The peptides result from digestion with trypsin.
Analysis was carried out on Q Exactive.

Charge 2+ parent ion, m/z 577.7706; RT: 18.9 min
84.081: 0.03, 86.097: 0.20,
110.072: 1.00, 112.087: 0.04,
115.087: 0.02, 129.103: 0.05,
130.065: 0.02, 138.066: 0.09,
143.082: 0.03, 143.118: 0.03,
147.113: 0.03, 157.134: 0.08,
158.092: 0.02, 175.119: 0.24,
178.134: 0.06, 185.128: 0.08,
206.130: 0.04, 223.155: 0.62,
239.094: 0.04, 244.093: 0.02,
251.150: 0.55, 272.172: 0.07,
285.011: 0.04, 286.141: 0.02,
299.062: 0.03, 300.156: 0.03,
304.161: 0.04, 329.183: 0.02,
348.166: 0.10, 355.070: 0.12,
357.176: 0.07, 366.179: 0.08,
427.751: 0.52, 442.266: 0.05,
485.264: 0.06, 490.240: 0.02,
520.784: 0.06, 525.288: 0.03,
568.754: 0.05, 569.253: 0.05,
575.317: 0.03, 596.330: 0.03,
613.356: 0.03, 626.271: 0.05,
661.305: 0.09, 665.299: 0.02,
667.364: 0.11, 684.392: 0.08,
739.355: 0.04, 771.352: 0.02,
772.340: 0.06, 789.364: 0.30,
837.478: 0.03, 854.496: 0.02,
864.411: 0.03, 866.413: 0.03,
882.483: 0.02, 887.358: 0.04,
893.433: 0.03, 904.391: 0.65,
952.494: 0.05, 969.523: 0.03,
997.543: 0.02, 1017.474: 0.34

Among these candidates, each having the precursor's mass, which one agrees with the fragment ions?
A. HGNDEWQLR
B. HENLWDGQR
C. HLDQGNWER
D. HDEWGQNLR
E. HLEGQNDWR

Result: C, HLDQGNWER. Count of matched b and y ions: 2 for A, 3 for B, 10 for C, 2 for D and 4 for E.

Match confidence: confident
Fragment ions:
immonium L/I: 86.097
immonium H: 110.072
immonium R-NH3: 112.087
y1-NH3: 158.092
y1: 175.119
a2: 223.155
internal DQ: 244.093
b2: 251.150
y2: 304.161
b3-H2O: 348.166
b3: 366.179
y3: 490.240
prec-NH3^2: 569.253
y5: 661.305
b6: 665.299
y6-H2O: 771.352
y6-NH3: 772.340
y6: 789.364
y7-NH3: 887.358
y7: 904.391
y8: 1017.474
Probably mixed in: LADGIAANRPR (2+), giving b2 185.128, y2 272.172, b3 300.156, b4 357.176, y5 613.356, y6 684.392, y8 854.496, b9 882.483, y9 969.523